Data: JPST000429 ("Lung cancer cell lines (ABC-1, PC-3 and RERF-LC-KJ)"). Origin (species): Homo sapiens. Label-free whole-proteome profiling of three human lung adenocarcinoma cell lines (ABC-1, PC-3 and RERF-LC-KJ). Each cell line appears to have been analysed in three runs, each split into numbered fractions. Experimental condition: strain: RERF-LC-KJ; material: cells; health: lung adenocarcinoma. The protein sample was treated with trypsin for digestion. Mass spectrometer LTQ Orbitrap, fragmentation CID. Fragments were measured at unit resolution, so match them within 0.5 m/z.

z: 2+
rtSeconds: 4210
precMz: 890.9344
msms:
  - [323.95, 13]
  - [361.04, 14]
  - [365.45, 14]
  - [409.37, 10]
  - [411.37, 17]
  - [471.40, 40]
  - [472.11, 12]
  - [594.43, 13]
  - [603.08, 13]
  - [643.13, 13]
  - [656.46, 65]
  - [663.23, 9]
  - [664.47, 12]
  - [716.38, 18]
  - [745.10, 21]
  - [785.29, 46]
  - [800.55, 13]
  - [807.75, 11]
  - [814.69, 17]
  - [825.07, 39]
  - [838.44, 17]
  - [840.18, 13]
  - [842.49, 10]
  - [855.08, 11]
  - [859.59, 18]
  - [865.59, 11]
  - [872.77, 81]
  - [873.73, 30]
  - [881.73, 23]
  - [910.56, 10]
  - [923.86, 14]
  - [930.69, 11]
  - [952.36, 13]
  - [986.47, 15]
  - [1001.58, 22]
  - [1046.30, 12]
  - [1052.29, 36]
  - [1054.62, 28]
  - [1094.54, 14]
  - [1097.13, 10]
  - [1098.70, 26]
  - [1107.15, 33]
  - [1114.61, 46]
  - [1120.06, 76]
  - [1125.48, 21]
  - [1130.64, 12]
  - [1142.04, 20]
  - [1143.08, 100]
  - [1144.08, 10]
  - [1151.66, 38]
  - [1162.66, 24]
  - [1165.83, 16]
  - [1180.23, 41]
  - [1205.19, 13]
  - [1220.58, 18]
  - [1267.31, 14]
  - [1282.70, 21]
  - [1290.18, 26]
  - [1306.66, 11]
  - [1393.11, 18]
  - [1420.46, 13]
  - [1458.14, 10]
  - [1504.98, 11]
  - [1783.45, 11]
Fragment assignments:
361.04,y(2) +WR
656.46,y(5) +PVV
785.29,y(6) +E
872.77,y(7) +S
1001.58,y(8) +E
1130.64,y(9) +E
1125.48,b(10)
411.37,a(4)
873.73,y(7) 13C
Suggested sequence: SM[Oxidation]GFLVEESEPVVWR (99%)
PTMs: oxidation on M2 | Molecular formula: C80H121N19O25S | Calculated mass: 1779.8502 Da | Explained intensity: 21% | Bond coverage: 6 of 14 | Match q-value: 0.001 | Protein match: Iron-sulfur cluster transfer protein NUBPL (NUBPL, Q8TB37) | Specificity: one end was not made by the enzyme | Order taken from the database: S1-V6, P11-V13, W14-R15